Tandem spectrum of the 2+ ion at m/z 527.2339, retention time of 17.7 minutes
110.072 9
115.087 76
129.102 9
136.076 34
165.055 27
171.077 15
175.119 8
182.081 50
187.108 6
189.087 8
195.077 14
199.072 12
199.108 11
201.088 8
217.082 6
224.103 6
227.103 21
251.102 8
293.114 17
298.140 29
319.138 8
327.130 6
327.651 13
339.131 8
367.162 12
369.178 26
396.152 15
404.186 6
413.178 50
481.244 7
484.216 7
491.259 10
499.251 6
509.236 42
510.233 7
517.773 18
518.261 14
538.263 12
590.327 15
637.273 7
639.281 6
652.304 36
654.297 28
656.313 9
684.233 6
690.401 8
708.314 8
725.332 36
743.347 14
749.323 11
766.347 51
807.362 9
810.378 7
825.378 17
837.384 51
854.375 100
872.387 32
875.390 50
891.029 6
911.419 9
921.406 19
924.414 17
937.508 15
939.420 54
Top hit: ESANNRAEY
Conf.: secure
Mods: none; Calculated mass: 1052.4523 Da; Matched intensity: 42%; Backbone bonds with an ion: 7 of 8; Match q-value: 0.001; Residues whose order the peaks leave open: R6-A7
What each peak is:
110.072 9 ?
115.087 76 ?
129.102 9 ?
136.076 34 Imm-Y
165.055 27 ?
171.077 15 ?
175.119 8 ?
182.081 50 y1
187.108 6 ?
189.087 8 a2
195.077 14 ?
199.072 12 b2-H2O
199.108 11 ?
201.088 8 int(AE)
217.082 6 b2
224.103 6 ?
227.103 21 ?
251.102 8 ?
293.114 17 y2-H2O
298.140 29 ?
319.138 8 ?
327.130 6 ?
327.651 13 b6-H2O++
339.131 8 ?
367.162 12 ?
369.178 26 ?
396.152 15 ?
404.186 6 ?
413.178 50 ?
481.244 7 ?
484.216 7 ?
491.259 10 ?
499.251 6 ?
509.236 42 ?
510.233 7 ?
517.773 18 ?
518.261 14 ?
538.263 12 y4
590.327 15 ?
637.273 7 ?
639.281 6 ?
652.304 36 y5
654.297 28 b6-H2O
656.313 9 ?
684.233 6 ?
690.401 8 ?
708.314 8 ?
725.332 36 b7-H2O
743.347 14 b7
749.323 11 y6-NH3
766.347 51 y6
807.362 9 ?
810.378 7 ?
825.378 17 ?
837.384 51 y7
854.375 100 b8-H2O
872.387 32 b8
875.390 50 ?
891.029 6 ?
911.419 9 ?
921.406 19 ?
924.414 17 y8
937.508 15 ?
939.420 54 ?

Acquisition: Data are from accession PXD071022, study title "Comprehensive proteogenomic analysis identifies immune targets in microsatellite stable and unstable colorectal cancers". Sample source (organism): Homo sapiens. Frozen tumour tissue was homogenised and lysed in CHAPS. MHC I complexes were immunoprecipitated with W6/32, eluted with acid and peptides desalted on C18 stage tips. Runs used a nanoLC Aurora 25 cm C18 column with a 106 min gradient on an Orbitrap Ascend in DDA mode. Conditions of this sample: material: primary tumor tissue (colon); clinical group: colorectal adenocarcinoma; extract: HLA class I peptides (W6/32 immunoprecipitation). Prep note: protease digestion skipped. Note that the instrument was Orbitrap Ascend.